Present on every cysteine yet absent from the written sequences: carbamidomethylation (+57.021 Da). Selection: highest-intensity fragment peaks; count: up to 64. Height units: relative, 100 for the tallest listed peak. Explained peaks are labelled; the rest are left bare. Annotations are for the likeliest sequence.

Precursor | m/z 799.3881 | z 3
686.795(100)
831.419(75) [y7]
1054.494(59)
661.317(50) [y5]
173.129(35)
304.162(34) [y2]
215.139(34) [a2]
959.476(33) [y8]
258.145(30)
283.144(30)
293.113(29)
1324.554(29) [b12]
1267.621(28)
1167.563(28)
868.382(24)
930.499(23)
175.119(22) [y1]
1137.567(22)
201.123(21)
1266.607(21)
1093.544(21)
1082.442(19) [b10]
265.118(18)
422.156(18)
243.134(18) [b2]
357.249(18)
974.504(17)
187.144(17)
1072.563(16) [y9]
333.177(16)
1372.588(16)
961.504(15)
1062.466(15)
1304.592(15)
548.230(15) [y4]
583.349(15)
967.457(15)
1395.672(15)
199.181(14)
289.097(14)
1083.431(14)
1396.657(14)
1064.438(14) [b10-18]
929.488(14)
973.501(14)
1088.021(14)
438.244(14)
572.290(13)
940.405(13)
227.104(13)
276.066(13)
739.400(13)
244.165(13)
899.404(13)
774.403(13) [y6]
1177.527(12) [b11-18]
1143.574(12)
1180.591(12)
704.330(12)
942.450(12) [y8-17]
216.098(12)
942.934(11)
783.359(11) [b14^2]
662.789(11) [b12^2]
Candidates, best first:
  ELAGQHEDDSLELQGLLEDER | 99%
Modifications: none
Molecular formula: C99H158N28O41
Bonds covered: 10 of 20
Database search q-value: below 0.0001
Protein match: Coiled-coil domain-containing protein 136 (Ccdc136, Q3TVA9)
Position in protein: 75-95
Taxon: Mus musculus
Observed mass: 2395.142 Da

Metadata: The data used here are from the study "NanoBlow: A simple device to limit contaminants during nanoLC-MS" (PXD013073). The sample was taken from Mus musculus. The study tests a simple gas-curtain device (NanoBlow) that keeps contaminant ions out of the mass spectrometer inlet during nanoLC-MS. A mouse brain tryptic digest was injected repeatedly at two peptide loads to follow contaminant build-up and peptide identifications over many injections. Peptides were generated by digestion with trypsin. Fragment spectra were generated by HCD and measured on Q Exactive.